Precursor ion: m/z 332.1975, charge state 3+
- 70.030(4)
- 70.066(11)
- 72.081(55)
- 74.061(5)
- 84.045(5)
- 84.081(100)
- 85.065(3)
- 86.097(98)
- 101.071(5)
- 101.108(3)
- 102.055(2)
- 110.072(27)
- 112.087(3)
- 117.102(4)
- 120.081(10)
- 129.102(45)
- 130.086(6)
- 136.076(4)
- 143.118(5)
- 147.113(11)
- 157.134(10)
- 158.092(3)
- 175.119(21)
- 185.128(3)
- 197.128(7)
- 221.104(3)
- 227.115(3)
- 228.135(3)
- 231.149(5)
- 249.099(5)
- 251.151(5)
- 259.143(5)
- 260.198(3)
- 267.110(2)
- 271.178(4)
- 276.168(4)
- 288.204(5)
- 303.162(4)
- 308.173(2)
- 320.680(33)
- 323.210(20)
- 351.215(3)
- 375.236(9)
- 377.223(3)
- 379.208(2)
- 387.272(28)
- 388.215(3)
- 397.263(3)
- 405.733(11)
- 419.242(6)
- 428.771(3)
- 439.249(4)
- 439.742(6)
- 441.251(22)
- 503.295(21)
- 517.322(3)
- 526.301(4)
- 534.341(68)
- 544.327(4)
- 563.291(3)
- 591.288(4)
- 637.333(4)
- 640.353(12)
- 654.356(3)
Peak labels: 175.119 [y1 +R], 276.168 [y2 +T], 375.236 [y3 +V], 503.295 [y4 +Q], 640.353 [y5 +H], 320.680 [y5^2], 377.223 [y6^2 +L], 405.733 [y7^2 +G], 441.251 [y8^2 +A], 185.128 [b2 +LA], 158.092 [y1-NH3], 259.143 [y2-NH3], 157.134 [a2], 228.135 [int QV], 251.151 [int LH], 308.173 [int GLH], 379.208 [int LHQ], 72.081 [imm V], 74.061 [imm T], 84.045 [imm Q-NH3], 86.097 [imm L/I], 101.071 [imm Q], 110.072 [imm H], 112.087 [imm R-NH3]
Top hit: LAGLHQVTR (prob. 99%)
Modifications: none | Monoisotopic mass: 993.5720 Da | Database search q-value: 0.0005 | Species: Homo sapiens | Measured neutral mass: 993.571 Da | Residues whose order the peaks leave open: none

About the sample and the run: Sample origin: Homo sapiens. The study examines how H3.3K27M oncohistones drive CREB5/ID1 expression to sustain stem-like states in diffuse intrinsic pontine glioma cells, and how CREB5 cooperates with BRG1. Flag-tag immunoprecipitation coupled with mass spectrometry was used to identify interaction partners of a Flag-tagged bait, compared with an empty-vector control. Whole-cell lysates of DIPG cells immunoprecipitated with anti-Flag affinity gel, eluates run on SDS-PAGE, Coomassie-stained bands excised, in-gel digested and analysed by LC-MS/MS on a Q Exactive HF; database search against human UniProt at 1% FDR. The enzyme used for digestion was trypsin. Fragmentation was carried out by HCD, with Q Exactive HF as the instrument.